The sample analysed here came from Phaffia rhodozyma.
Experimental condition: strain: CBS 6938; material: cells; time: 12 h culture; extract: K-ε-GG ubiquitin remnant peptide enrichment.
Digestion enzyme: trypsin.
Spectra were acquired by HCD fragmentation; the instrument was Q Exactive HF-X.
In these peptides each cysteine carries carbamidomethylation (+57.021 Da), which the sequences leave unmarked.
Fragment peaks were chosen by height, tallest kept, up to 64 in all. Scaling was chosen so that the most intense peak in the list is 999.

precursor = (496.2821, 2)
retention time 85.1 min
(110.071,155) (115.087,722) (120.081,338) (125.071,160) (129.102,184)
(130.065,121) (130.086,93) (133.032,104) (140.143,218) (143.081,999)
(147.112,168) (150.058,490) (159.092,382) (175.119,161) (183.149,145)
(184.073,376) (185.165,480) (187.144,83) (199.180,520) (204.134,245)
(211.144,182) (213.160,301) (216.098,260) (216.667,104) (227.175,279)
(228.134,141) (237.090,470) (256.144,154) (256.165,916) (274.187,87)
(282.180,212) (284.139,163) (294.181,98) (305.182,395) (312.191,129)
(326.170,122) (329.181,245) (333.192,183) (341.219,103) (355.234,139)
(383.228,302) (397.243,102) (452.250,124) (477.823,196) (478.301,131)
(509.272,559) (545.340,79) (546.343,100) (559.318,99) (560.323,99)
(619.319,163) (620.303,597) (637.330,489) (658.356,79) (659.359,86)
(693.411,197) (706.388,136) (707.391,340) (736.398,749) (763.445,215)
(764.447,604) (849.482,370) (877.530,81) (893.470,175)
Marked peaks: 147.112 y1, 204.134 y2, 305.182 y3, 452.250 y4, 509.272 y5, 637.330 y6, 736.398 y7, 849.482 y8, 143.081 b1, 256.165 b2, 355.234 b3, 129.102 y1-H2O, 130.086 y1-NH3, 619.319 y6-H2O, 620.303 y6-NH3, 115.087 a1, 185.165 internal-LV-CO, 213.160 internal-LV, 228.134 internal-VQ, 341.219 internal-LVQ, 120.081 imm(F)
Suggested sequence: [+43.0058]-VLVQGFTGK (90%)
PTMs: carbamylation on the N-terminus | Mass error: -0.2 ppm | Backbone bonds with an ion: 8 of 8 | Source protein: Succinate--CoA ligase [ADP-forming] subunit alpha, mitochondrial (A0A0F7SM56) | Position in protein: 41-49 | Taxon: Phaffia rhodozyma | Precursor neutral mass: 990.550 Da